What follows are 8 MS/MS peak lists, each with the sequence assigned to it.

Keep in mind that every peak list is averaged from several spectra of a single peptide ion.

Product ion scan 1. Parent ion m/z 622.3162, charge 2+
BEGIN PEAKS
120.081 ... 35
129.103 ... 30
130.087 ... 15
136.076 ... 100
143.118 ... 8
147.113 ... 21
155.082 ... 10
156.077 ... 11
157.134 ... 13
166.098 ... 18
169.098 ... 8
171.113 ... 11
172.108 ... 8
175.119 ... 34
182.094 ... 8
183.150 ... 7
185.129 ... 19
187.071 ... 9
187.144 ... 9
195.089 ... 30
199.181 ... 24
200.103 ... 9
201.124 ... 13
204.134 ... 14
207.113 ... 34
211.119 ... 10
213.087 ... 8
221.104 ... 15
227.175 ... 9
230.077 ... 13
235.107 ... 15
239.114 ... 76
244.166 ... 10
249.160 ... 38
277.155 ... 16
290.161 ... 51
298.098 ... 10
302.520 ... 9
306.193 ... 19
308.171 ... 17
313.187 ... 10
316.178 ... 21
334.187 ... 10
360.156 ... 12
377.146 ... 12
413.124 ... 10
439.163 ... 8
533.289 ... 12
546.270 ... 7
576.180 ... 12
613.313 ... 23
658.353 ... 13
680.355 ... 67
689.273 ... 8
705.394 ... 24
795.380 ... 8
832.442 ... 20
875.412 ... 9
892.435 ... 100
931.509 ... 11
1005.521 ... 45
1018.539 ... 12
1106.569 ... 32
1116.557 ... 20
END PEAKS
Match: HTLPDFIMNR (confidence 0.99)
Peaks accounted for: 120.081 imm F, 175.119 y1, 211.119 a2, 221.104 b2-H2O, 239.114 b2, 334.187 b3-H2O, 360.156 int PDF, 533.289 y4, 546.270 b5-H2O, 613.313 precursor-H2O^2, 680.355 y5, 795.380 y6, 875.412 y7-NH3, 892.435 y7, 1005.521 y8, 1106.569 y9

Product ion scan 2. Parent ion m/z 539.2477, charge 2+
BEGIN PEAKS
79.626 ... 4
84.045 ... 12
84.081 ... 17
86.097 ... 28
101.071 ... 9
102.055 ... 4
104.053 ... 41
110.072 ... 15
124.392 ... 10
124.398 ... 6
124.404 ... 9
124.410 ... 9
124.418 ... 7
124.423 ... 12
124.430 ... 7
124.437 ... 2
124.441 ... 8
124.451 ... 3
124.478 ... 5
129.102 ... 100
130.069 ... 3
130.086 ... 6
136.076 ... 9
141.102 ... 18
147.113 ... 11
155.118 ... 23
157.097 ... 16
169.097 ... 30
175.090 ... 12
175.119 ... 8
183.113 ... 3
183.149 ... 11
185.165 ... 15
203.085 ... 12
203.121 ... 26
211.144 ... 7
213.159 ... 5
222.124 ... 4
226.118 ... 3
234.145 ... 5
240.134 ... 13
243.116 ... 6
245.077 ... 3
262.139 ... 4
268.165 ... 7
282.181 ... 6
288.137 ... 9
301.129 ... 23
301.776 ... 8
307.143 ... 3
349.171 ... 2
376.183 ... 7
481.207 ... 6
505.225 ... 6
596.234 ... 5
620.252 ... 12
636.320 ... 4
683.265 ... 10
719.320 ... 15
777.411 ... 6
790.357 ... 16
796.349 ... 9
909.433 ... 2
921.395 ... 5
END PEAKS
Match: GVMAVDENDK (confidence 0.99)
Peaks accounted for: 84.045 imm E-H2O, 84.081 imm K-NH3, 102.055 imm E, 104.053 imm M, 129.102 a2, 130.086 y1-NH3, 147.113 y1, 157.097 b2, 262.139 y2, 288.137 b3, 376.183 y3, 505.225 y4, 620.252 y5, 719.320 y6, 790.357 y7, 921.395 y8

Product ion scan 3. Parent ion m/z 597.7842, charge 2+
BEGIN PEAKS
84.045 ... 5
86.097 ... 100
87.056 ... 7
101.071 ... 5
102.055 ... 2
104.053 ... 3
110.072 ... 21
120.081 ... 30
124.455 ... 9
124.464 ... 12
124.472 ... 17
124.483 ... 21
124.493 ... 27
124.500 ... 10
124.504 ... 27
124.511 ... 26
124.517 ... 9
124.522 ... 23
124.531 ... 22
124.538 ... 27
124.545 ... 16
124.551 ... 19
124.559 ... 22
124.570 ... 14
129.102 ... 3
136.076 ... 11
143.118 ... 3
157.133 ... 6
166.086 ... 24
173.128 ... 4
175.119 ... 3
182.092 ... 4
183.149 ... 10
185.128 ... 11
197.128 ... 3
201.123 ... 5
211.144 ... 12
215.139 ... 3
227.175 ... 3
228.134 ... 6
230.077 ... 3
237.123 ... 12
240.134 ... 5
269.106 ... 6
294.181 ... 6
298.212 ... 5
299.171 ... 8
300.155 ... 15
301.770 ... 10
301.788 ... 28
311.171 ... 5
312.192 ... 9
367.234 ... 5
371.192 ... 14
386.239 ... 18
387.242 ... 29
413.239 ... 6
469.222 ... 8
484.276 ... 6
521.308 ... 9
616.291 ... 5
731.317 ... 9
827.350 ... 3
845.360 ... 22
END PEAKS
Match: HMTVFDNIAF (confidence 0.99)
Peaks accounted for: 86.097 imm L/I, 87.056 imm N, 104.053 imm M, 110.072 imm H, 120.081 imm F, 166.086 y1, 237.123 y2, 269.106 b2, 299.171 int NIA, 469.222 b4, 616.291 b5, 731.317 b6, 827.350 b7-H2O, 845.360 b7

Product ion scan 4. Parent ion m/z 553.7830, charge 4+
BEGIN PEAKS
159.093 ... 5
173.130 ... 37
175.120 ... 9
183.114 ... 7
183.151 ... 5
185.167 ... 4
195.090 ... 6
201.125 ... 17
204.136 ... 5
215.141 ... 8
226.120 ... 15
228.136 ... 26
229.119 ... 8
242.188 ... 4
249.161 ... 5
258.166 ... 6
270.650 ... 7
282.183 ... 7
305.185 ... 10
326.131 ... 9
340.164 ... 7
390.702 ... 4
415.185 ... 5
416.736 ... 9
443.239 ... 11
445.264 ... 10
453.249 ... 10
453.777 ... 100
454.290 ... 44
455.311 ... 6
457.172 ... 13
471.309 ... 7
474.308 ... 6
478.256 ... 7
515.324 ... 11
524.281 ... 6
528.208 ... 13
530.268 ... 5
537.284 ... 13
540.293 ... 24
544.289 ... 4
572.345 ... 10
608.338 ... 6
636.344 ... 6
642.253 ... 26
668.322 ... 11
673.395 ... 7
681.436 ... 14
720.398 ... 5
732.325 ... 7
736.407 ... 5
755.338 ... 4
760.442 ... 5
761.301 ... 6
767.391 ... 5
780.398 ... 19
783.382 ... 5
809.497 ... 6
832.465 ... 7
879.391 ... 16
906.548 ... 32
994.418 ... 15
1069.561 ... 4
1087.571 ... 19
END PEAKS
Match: HGMMANIEIKPTTDTGPLTGK (confidence 0.99)
Peaks accounted for: 195.090 b2, 201.125 y4-NH3^2, 204.136 y2, 249.161 y5-H2O^2, 258.166 y5^2, 305.185 y3, 326.131 b3, 415.185 int PTTD, 457.172 b4, 515.324 y5, 528.208 b5, 544.289 y11^2, 572.345 y6, 608.338 y12^2, 642.253 b6, 673.395 y7, 720.398 y14-H2O^2, 755.338 b7, 1069.561 y11-H2O, 1087.571 y11

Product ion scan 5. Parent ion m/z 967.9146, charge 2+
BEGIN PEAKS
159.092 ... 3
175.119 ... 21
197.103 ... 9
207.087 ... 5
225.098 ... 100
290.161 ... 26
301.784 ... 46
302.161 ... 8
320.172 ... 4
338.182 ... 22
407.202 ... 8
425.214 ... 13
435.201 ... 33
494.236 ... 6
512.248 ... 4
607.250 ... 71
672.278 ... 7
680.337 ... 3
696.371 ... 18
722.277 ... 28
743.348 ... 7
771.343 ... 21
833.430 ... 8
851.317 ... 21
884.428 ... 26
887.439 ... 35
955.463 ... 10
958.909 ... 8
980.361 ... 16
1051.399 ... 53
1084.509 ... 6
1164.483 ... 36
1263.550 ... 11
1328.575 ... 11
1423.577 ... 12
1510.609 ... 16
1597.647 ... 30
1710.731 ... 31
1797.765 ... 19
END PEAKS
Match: HSLSSC[+57.0215]VIAEEN[+0.9840]GDMER (confidence 0.99)
Peaks accounted for: 175.119 y1, 197.103 a2, 207.087 b2-H2O, 225.098 b2, 320.172 b3-H2O, 338.182 b3, 407.202 b4-H2O, 425.214 b4, 435.201 y3, 494.236 b5-H2O, 512.248 b5, 607.250 y5, 672.278 b6, 722.277 y6, 743.348 a7, 771.343 b7, 851.317 y7, 884.428 b8, 955.463 b9, 958.909 precursor-H2O^2, 980.361 y8, 1051.399 y9, 1084.509 b10, 1164.483 y10, 1263.550 y11, 1328.575 b12, 1423.577 y12, 1510.609 y13, 1597.647 y14, 1710.731 y15, 1797.765 y16

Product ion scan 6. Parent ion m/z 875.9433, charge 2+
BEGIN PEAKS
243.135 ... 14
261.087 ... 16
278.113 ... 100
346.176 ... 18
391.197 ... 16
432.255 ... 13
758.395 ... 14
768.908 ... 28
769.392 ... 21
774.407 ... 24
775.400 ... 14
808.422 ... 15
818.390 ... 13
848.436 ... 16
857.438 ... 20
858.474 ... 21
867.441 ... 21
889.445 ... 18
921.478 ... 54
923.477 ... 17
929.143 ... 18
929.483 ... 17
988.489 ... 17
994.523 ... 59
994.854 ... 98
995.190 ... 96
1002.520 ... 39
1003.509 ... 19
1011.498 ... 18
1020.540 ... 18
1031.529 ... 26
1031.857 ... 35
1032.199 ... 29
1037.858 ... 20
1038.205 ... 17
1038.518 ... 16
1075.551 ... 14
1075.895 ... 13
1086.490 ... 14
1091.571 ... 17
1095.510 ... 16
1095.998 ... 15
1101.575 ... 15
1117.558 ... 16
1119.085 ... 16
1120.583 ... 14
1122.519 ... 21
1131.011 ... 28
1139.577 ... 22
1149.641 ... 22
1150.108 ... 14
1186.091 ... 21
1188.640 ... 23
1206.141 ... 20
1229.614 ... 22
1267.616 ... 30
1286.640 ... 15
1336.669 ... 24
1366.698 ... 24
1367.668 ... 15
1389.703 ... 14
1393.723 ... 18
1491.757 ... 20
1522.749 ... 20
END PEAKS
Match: GLADTAMAVFNDILGSR (confidence 0.90)
Peaks accounted for: 432.255 y4, 774.407 y7, 775.400 y7 isotope, 867.441 precursor-NH3^2, 921.478 y8, 1002.520 y9-H2O, 1003.509 y9-NH3, 1020.540 y9, 1091.571 y10

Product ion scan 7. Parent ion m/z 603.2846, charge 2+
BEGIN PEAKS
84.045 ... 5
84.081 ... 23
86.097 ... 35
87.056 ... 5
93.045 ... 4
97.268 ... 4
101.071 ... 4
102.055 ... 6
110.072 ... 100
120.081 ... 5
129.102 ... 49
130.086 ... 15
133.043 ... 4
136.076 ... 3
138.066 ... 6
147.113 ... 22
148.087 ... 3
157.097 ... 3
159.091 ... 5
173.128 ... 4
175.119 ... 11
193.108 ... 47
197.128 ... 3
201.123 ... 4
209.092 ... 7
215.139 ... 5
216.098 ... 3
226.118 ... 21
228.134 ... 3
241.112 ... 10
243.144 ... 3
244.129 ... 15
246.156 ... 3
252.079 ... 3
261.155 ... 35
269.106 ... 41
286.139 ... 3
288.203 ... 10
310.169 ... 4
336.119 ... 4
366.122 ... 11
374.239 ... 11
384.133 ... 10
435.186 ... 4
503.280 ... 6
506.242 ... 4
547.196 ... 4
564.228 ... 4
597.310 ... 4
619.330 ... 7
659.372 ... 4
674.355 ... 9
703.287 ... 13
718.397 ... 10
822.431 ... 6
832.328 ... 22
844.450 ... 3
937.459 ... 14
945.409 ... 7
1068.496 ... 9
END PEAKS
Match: HMDYGVQ[+0.9840]INK (confidence 0.98)
Peaks accounted for: 84.081 imm K-NH3, 86.097 imm L/I, 87.056 imm N, 110.072 imm H, 129.102 y1-H2O, 130.086 y1-NH3, 136.076 imm Y, 147.113 y1, 157.097 int GV, 228.134 int IN, 241.112 a2, 243.144 y2-H2O, 244.129 y2-NH3, 261.155 y2, 269.106 b2, 286.139 int GVQ[+0.9840], 336.119 int DYG, 366.122 b3-H2O, 374.239 y3, 384.133 b3, 435.186 int DYGV, 503.280 y4, 547.196 b4, 659.372 y6, 703.287 b6, 822.431 y7, 832.328 b7, 937.459 y8, 945.409 b8, 1068.496 y9

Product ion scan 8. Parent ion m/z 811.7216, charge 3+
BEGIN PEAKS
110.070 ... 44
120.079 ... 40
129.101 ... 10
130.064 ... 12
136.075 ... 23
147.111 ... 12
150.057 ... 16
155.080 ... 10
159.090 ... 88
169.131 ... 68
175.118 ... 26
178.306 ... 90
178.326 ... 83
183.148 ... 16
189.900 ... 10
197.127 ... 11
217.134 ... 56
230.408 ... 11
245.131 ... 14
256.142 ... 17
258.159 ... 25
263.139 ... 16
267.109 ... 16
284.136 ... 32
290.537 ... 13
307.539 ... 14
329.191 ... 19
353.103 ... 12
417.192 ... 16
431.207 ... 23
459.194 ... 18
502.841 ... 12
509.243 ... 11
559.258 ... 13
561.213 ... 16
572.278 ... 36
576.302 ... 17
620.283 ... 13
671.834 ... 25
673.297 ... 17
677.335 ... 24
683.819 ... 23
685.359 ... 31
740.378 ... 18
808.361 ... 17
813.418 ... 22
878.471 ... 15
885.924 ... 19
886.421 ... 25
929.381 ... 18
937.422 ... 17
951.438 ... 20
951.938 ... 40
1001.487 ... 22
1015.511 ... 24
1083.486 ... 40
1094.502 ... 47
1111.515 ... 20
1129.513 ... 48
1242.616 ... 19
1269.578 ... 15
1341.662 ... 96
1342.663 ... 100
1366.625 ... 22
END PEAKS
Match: HSAYILQNSDLPGFNQEQQLM (confidence 0.90)
Peaks accounted for: 110.070 imm H, 120.079 imm F, 136.075 imm Y, 150.057 y1, 245.131 y2-H2O, 263.139 y2, 459.194 b4, 572.278 b5, 673.297 int PGFNQE, 685.359 b6, 813.418 b7, 1111.515 b10-H2O, 1129.513 b10, 1242.616 b11

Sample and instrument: Organism(s): Escherichia coli. How were the ions fragmented? By HCD.